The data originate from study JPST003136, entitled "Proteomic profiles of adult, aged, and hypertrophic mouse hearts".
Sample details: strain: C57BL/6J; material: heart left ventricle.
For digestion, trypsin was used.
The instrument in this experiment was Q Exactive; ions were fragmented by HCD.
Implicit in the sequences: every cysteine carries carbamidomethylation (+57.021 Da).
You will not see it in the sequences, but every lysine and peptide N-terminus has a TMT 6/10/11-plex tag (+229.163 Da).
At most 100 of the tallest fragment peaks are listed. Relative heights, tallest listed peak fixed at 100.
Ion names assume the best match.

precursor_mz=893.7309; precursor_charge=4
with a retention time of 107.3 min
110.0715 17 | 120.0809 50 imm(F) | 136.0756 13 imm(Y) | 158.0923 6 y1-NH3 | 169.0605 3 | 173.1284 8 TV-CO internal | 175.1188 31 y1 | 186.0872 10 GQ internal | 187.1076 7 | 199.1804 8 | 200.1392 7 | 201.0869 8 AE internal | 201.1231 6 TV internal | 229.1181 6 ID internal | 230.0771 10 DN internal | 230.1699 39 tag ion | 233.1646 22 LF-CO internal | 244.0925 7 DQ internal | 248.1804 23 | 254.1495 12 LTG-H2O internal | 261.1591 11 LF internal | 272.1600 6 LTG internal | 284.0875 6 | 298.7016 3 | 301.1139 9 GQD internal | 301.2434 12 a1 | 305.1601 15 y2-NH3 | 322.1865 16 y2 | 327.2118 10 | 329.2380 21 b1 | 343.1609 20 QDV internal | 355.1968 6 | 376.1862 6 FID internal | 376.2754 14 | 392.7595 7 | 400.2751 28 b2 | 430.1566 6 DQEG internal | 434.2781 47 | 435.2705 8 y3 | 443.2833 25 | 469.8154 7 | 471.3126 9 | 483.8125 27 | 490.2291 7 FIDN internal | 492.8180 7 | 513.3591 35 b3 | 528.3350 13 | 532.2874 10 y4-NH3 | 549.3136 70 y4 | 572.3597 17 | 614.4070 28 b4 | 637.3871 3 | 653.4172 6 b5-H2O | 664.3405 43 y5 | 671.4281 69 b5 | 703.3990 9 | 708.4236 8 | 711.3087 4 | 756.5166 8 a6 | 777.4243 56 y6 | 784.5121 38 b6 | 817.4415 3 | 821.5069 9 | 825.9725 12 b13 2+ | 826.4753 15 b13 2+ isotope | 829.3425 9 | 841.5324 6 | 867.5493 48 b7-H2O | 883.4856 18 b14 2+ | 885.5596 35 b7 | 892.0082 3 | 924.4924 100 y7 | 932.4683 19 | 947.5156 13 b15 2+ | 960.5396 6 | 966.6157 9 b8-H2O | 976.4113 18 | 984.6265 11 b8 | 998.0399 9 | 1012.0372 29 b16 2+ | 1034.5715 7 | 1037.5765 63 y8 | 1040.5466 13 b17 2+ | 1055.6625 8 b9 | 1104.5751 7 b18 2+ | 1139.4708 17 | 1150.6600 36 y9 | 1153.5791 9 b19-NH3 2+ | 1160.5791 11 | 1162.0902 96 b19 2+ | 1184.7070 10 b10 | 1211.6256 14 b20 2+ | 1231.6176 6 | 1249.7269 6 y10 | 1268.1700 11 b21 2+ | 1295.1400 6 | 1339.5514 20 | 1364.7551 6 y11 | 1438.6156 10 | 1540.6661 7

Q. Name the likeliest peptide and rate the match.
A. VALTGLTVAEYFRDQEGQDVLLFIDNIFR, 99%

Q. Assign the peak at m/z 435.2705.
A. mz=435.2705; ion=y3; description=the last 3 residues (IFR), charge 1+